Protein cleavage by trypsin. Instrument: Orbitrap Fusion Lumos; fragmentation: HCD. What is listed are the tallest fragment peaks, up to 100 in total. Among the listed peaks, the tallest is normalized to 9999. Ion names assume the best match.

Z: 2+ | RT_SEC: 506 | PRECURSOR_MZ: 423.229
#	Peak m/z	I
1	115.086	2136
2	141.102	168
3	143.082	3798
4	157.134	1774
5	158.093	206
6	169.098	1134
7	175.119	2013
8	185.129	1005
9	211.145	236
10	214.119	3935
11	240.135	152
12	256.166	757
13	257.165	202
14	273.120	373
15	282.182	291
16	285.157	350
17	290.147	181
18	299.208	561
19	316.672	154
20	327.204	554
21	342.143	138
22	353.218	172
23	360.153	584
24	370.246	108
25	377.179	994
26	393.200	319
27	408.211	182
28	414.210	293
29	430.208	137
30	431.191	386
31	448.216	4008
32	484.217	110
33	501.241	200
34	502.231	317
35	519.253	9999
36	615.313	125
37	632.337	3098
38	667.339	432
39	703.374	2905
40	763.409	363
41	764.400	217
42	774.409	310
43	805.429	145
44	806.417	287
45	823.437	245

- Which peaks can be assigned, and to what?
  175.119 y1; 290.147 y2; 377.179 y3; 448.216 y4; 519.253 y5; 632.337 y6; 316.672 y6^2; 703.374 y7; 774.409 y8; 143.082 b2; 214.119 b3; 327.204 b4; 158.093 y1-NH3; 273.120 y2-NH3; 360.153 y3-NH3; 430.208 y4-H2O; 431.191 y4-NH3; 501.241 y5-H2O; 502.231 y5-NH3; 615.313 y6-NH3; 115.086 a2; 299.208 a4; 157.134 internal AL-CO; 185.129 internal AL; 256.166 internal AAL

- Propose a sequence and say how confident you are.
  AAALAASDR (99%)